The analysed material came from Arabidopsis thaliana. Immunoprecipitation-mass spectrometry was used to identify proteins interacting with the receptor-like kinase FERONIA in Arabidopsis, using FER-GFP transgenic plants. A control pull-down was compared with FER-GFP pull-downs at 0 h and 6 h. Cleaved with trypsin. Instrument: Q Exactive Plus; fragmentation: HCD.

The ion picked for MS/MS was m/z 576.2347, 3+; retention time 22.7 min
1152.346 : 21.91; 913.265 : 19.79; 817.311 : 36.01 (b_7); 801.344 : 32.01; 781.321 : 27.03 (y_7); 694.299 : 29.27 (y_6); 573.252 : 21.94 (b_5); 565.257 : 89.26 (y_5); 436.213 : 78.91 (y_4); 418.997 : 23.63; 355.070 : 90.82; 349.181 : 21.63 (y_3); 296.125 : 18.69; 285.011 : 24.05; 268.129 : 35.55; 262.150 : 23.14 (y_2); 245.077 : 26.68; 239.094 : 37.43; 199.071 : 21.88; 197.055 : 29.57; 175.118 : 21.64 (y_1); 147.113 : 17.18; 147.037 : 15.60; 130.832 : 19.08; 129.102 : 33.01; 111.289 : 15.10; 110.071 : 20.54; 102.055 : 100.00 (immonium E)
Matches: {"KEAEDEDESEESSSR": 0.99}
Calculated mass: 1725.6813 Da
Mass error: +0.6 ppm
Bond coverage: 9 of 14
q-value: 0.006
Measured neutral mass: 1725.682 Da
Order not shown by the fragments: K1-D5, E6-D7